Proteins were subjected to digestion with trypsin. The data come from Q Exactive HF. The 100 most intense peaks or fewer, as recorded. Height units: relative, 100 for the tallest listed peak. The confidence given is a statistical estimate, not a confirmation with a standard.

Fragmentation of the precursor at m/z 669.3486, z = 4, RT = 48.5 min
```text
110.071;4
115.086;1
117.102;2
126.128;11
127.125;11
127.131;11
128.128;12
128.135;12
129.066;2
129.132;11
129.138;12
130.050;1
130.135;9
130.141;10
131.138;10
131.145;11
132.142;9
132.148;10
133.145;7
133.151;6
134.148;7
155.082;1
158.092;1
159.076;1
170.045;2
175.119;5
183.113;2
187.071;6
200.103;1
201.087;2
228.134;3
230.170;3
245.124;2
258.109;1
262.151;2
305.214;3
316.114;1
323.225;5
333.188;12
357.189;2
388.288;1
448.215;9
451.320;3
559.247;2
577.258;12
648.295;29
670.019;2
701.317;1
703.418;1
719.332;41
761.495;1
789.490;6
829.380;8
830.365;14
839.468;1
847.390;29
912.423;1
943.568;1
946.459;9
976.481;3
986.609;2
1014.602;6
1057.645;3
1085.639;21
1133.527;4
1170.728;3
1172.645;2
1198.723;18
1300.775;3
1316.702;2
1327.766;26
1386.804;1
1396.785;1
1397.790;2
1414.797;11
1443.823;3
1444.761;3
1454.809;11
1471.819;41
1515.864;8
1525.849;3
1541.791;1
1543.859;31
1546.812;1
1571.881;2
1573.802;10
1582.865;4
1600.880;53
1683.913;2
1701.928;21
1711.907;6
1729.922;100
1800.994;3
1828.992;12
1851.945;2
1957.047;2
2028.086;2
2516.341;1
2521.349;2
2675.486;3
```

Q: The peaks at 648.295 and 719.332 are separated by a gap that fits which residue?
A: The spacing comes out at 71.037. That corresponds to alanine (A), residue mass 71.037.

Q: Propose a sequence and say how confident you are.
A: RAEK(tmtpro)PGAALESGAGEVQAAEDASR
Certainty: 0.99
Alternative assignments: n/a

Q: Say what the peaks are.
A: 175.119 is y1 | 262.151 is y2 | 333.188 is y3 | 448.215 is y4 | 577.258 is y5 | 648.295 is y6 | 719.332 is y7 | 847.390 is y8 | 946.459 is y9 | 357.189 is b3 | 789.490 is b4 | 943.568 is b6 | 1014.602 is b7 | 1085.639 is b8 | 1198.723 is b9 | 1327.766 is b10 | 1414.797 is b11 | 1471.819 is b12 | 158.092 is y1-17 | 245.124 is y2-17 | 559.247 is y5-18 | 701.317 is y7-18 | 829.380 is y8-18 | 830.365 is y8-17 | 1396.785 is b11-18 | 1582.865 is b14-17 | 1711.907 is b15-17 | 761.495 is a4 | 986.609 is a7 | 1057.645 is a8 | 1170.728 is a9 | 1386.804 is a11 | 1443.823 is a12 | 129.066 is GA internal | 155.082 is PG internal | 159.076 is AS internal | 187.071 is GE internal | 200.103 is QA internal | 201.087 is AE internal | 228.134 is VQ internal | 258.109 is AGE internal | 316.114 is AED internal | 305.214 is intact tag | 126.128 is tag reporter | 127.125 is tag reporter | 127.131 is tag reporter | 128.128 is tag reporter | 128.135 is tag reporter | 129.132 is tag reporter | 129.138 is tag reporter | 130.135 is tag reporter | 130.141 is tag reporter | 131.138 is tag reporter | 131.145 is tag reporter | 132.142 is tag reporter | 132.148 is tag reporter | 133.145 is tag reporter | 133.151 is tag reporter | 134.148 is tag reporter | 1397.790 is b11-18 13C

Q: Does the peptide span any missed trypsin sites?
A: 1, after R1.

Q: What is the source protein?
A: APC membrane recruitment protein 2 (Amer2, A0A0G2JWK6), residues 298 to 321.